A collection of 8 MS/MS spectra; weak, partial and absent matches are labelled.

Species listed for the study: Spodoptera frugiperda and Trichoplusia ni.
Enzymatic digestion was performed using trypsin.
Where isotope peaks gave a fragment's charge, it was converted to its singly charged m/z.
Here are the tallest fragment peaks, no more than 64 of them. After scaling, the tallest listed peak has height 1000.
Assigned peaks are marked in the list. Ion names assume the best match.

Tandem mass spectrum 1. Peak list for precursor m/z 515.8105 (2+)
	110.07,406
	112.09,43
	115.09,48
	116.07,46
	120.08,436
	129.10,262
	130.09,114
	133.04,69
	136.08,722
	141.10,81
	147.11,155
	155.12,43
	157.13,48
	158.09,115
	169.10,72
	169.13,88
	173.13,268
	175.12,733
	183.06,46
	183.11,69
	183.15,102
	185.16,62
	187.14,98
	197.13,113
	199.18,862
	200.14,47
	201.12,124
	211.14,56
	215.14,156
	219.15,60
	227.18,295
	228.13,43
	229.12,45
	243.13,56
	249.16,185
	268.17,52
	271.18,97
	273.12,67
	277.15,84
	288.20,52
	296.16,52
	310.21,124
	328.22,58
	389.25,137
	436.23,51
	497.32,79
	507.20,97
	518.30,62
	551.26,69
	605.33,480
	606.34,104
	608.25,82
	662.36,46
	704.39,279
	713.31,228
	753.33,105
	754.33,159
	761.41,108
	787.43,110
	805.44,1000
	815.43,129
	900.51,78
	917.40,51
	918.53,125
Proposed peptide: unassigned
Measured neutral mass: 1029.606 Da

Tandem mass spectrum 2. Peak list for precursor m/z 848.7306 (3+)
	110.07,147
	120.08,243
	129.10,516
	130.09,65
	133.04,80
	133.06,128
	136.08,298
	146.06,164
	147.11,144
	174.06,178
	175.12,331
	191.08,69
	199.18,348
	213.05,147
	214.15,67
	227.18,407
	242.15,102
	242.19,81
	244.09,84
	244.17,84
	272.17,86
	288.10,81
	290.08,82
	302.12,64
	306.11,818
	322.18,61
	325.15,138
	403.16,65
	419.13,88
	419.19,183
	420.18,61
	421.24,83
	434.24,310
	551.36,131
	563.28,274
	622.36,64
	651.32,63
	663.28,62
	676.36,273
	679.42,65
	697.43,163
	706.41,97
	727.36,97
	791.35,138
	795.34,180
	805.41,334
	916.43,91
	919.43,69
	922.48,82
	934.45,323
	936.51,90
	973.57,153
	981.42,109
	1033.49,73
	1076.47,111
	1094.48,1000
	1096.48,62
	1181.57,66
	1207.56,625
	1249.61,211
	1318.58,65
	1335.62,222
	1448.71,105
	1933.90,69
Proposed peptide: no peptide assigned
Measured neutral mass: 2543.170 Da

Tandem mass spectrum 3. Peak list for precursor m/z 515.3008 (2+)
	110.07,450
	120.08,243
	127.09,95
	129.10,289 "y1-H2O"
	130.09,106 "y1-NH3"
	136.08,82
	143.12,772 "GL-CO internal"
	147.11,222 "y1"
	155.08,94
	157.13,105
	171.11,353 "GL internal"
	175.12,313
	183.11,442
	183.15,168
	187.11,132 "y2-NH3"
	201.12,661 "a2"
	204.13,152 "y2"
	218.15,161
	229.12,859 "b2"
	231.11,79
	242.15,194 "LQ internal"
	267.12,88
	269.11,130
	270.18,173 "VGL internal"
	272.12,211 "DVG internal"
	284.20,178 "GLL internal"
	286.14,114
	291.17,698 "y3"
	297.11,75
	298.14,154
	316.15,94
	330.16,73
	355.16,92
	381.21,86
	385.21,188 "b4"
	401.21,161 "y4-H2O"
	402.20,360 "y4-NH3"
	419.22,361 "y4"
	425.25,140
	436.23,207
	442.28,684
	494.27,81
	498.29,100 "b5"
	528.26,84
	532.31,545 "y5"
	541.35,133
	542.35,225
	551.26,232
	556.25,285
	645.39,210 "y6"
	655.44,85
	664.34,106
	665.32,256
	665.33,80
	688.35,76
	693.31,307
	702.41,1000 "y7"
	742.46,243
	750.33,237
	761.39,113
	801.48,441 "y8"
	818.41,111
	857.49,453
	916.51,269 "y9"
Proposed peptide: LDVGLLQSGK - 99%
Modified residues: none | Formula: C45H80N12O15 | Error: +0.4 ppm | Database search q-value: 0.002 | Measured neutral mass: 1028.587 Da

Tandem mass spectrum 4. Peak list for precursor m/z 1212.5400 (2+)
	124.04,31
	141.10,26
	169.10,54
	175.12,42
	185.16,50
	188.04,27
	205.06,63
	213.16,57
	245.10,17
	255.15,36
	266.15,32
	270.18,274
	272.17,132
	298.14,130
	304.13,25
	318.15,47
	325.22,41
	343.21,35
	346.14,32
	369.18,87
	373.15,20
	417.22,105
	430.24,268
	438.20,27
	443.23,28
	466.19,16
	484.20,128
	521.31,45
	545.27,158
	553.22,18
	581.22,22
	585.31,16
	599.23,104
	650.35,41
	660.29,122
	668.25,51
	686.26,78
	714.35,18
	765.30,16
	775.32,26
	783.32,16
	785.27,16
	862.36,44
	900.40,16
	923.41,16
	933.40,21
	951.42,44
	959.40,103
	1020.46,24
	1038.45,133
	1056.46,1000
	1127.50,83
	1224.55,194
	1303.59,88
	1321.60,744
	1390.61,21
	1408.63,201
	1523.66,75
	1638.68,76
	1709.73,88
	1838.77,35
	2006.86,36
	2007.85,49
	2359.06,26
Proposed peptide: unassigned
Measured neutral mass: 2423.065 Da

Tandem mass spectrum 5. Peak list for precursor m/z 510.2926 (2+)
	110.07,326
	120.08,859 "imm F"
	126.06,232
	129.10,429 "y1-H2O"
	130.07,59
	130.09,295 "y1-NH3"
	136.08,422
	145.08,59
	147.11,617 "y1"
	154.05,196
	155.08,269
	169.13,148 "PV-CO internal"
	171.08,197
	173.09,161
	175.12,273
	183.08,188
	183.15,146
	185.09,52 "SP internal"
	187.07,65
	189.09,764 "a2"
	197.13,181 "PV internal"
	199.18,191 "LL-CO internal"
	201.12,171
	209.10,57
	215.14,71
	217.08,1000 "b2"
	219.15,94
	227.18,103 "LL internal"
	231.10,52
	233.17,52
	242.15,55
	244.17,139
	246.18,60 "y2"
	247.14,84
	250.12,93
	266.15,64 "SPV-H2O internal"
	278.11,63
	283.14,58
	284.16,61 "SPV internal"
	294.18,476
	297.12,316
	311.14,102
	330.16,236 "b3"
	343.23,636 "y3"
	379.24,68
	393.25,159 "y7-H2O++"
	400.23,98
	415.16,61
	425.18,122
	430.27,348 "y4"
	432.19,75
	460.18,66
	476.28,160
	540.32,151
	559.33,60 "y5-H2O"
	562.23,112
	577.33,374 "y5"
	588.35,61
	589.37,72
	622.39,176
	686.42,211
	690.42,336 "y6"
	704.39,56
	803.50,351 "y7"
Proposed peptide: SELLFSPVK - 99%
Modified residues: none | Formula: C48H78N10O14 | Error: +0.7 ppm | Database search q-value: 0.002 | Measured neutral mass: 1018.571 Da

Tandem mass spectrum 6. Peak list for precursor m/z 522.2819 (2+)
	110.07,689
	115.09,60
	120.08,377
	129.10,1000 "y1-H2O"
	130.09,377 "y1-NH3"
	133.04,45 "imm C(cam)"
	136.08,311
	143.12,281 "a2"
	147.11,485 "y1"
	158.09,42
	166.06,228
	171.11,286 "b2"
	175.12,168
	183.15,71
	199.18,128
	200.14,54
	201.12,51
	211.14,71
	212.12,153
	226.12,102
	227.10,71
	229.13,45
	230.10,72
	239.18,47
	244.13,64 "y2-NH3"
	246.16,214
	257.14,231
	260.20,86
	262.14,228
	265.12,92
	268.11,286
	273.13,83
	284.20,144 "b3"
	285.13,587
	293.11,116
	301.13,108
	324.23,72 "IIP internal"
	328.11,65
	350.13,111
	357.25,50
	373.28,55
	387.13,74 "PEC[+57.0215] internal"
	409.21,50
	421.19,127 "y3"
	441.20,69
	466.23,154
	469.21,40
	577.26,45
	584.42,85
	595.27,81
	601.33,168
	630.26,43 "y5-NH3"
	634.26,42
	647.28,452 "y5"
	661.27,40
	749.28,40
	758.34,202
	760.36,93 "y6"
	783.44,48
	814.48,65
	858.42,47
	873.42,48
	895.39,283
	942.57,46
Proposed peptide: AVIIPEC[+57.0215]NK - 85%; or anything else - 15%
Modified residues: carbamidomethylation on C7 | Formula: C45H78N12O14S | Error: +1.1 ppm | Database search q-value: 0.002 | Measured neutral mass: 1042.549 Da

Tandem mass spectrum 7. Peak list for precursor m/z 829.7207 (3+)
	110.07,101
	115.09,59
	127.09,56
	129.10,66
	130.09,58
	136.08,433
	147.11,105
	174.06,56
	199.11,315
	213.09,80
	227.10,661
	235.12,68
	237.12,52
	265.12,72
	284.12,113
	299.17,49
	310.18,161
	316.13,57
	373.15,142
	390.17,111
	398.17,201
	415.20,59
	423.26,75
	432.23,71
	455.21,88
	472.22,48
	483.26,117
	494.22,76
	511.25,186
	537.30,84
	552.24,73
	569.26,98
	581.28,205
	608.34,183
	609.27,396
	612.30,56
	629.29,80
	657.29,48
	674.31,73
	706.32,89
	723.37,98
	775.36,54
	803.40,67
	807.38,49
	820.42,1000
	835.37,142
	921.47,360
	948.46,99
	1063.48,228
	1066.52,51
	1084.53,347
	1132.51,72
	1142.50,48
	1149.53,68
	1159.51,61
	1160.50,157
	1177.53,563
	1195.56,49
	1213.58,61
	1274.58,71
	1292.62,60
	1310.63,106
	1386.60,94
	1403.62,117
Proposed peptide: no reliable match
Measured neutral mass: 2486.140 Da

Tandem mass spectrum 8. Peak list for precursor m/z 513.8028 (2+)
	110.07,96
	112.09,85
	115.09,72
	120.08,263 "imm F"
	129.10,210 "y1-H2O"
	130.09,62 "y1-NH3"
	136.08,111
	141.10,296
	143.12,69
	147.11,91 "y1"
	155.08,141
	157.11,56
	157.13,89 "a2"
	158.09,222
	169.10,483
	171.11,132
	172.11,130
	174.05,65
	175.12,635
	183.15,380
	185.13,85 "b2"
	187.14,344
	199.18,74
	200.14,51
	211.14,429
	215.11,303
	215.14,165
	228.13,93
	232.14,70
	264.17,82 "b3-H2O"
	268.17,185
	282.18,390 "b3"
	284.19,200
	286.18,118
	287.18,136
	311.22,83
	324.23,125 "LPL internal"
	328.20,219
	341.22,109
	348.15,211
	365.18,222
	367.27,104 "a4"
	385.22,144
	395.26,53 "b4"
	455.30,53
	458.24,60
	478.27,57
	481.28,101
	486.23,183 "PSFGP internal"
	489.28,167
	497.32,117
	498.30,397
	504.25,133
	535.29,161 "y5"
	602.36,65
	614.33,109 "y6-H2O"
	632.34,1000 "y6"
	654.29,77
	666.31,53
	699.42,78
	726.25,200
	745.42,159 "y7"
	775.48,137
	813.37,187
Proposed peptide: ALPLPSFGPK - 80%; or anything else - 20%
Measured neutral mass: 1025.591 Da